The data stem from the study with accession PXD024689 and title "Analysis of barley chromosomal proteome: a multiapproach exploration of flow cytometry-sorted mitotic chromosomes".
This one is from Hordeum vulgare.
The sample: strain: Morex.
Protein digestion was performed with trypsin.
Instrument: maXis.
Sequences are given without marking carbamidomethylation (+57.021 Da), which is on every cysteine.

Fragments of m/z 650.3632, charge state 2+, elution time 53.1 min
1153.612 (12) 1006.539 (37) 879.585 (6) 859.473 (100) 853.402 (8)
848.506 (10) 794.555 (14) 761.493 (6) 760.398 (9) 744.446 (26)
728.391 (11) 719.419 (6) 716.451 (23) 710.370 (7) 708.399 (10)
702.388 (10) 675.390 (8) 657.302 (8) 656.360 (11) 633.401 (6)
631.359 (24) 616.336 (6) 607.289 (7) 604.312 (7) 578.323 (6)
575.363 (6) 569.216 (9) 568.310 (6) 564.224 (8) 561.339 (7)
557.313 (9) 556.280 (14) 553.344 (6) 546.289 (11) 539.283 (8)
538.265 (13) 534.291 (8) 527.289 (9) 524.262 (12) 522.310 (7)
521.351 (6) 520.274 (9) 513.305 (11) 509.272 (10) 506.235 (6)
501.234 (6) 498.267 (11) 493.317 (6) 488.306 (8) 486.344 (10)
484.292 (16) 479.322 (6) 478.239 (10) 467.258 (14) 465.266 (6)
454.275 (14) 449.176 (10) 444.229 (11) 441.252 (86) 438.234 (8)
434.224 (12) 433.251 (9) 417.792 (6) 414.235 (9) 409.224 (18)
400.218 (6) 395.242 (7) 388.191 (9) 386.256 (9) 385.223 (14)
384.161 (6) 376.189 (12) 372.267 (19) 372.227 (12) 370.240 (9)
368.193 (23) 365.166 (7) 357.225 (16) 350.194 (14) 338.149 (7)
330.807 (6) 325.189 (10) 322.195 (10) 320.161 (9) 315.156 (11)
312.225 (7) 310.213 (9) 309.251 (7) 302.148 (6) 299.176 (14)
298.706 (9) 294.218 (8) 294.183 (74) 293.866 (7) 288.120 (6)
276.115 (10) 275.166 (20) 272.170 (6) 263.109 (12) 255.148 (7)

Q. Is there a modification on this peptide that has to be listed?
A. No modification to report.

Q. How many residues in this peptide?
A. It has 10 residues.

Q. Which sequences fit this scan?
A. VREVFIDFFK, probability 99%

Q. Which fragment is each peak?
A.
  859.473 b7
  441.252 y3
  294.183 y2
  1006.539 b8
  744.446 b6
  631.359 b5
  716.451 a6
  368.193 b3-NH3
  357.225 a3
  484.292 b4
  385.223 b3
  556.280 y4
  538.265 y4-H2O
  376.189 internal EVF
  1153.612 b9
  568.310 b9-H2O(2+)

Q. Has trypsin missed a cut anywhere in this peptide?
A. 1; cleavage was missed after R2.

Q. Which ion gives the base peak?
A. It is b7 at m/z 859.473: the first 7 residues (VREVFID), charge 1+.

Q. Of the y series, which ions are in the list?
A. y2, y3 and y4.

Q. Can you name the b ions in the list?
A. b3, b4, b5, b6, b7, b8 and b9.